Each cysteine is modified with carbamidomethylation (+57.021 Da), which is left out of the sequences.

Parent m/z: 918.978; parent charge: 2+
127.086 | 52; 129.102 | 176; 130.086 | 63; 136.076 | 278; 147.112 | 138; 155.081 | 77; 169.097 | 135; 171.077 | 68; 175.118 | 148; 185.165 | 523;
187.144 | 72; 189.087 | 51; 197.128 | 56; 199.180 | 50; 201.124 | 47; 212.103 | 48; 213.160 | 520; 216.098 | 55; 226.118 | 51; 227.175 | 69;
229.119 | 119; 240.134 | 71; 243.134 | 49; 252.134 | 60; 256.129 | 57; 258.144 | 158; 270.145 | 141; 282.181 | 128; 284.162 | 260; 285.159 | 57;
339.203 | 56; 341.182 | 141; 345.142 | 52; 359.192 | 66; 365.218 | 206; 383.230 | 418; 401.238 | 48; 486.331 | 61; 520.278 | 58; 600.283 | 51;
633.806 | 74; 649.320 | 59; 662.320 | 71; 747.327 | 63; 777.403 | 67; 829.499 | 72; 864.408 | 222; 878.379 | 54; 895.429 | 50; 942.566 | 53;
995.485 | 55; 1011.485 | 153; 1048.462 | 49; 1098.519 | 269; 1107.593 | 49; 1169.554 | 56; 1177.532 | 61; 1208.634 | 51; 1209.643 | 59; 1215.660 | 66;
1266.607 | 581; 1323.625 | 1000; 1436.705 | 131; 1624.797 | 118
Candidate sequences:
1. IVSTLGPASFSQEMIEK - very high
PTMs: none; Chemical formula: C81H133N19O27S; Calculated monoisotopic mass: 1835.9339 Da; Protein: Pyruvate kinase (PANT1444_LOCUS11186, A0A7S0ENP3); Residues: 89-105
Interpreted peaks:
  127.09 internal-GP-CO
  129.10 y1-H2O
  130.09 y1-NH3
  147.11 y1
  155.08 internal-GP
  169.10 internal-PA
  171.08 internal-ST-H2O
  185.17 a2
  189.09 internal-ST
  213.16 b2
  216.10 internal-SQ
  226.12 internal-GPA
  243.13 internal-IE
  256.13 internal-PAS
  258.14 y2-H2O
  282.18 b3-H2O
  339.20 internal-LGPA
  345.14 internal-SQE
  359.19 internal-STLG
  383.23 b4-H2O
  401.24 b4
  520.28 y4
  633.81 y11++
  649.32 y5
  662.32 y12++
  864.41 y7
  1011.49 y8
  1098.52 y9
  1169.55 y10
  1266.61 y11
  1323.63 y12
  1436.71 y13
  1624.80 y15

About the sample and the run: This sample is of Phaeocystis antarctica origin. Enzyme used for proteolysis: trypsin. Acquisition was done on Q Exactive.